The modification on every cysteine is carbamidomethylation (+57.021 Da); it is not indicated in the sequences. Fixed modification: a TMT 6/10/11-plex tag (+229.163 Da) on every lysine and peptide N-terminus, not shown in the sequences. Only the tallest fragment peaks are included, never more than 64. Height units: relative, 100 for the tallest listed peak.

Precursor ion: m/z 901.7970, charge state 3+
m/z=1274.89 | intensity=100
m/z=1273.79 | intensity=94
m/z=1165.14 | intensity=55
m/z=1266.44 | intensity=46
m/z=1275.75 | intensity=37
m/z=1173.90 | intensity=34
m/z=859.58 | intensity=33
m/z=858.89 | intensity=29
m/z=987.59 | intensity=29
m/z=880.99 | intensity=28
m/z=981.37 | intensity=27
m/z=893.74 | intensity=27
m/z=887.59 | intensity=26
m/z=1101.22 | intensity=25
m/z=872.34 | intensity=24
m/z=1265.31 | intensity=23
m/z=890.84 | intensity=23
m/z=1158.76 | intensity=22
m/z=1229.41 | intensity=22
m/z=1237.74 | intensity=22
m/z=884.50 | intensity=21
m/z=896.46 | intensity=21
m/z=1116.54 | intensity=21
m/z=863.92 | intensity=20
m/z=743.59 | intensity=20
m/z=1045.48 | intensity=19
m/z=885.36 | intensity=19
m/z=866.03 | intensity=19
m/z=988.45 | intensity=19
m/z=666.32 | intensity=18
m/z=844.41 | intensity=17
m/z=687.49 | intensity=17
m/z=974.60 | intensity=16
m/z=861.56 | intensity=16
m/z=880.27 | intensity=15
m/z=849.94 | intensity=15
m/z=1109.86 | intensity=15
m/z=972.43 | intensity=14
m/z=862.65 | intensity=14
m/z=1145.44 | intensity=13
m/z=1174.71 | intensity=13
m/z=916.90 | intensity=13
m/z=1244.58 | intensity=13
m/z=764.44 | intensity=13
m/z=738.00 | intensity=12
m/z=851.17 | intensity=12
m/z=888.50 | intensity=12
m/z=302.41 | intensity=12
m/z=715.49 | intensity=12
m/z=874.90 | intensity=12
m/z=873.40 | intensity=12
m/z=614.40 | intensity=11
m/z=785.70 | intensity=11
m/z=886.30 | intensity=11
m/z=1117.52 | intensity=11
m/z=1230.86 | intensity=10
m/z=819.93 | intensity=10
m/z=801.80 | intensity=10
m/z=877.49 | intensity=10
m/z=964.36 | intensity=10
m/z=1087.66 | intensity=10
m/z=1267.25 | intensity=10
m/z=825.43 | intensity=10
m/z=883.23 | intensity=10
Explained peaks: y3²⁺ = 302.41, b3 = 614.40, y10²⁺ = 666.32, b9²⁺ = 687.49, y4-NH3 or a4 = 715.49, b10²⁺ = 738.00, b4 = 743.59, y13²⁺ = 858.89, y5 = 861.56, b5 = 872.34, b5 M+1 = 873.40, y14²⁺ = 916.90, y6 = 974.60, y15²⁺ = 981.37, b6 = 987.59, b6 M+1 = 988.45, y16²⁺ = 1045.48, y7 = 1087.66, y17²⁺ = 1109.86, b7 = 1116.54, b7 M+1 = 1117.52, y8 = 1158.76, y18²⁺ = 1173.90, b8 = 1244.58
Putative peptide: QQQEEDEQETAALLEEARK [99%]
Modified residues: only the fixed ones; Monoisotopic mass: 2702.3765 Da; Backbone bonds with an ion: 15 of 18; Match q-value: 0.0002; Precursor neutral mass: 2702.369 Da

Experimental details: The sample was prepared from Homo sapiens. The digest was prepared with trypsin. Instrument = Orbitrap Fusion Lumos; fragmentation = CID. Expect fragment mass errors of up to 0.5 m/z.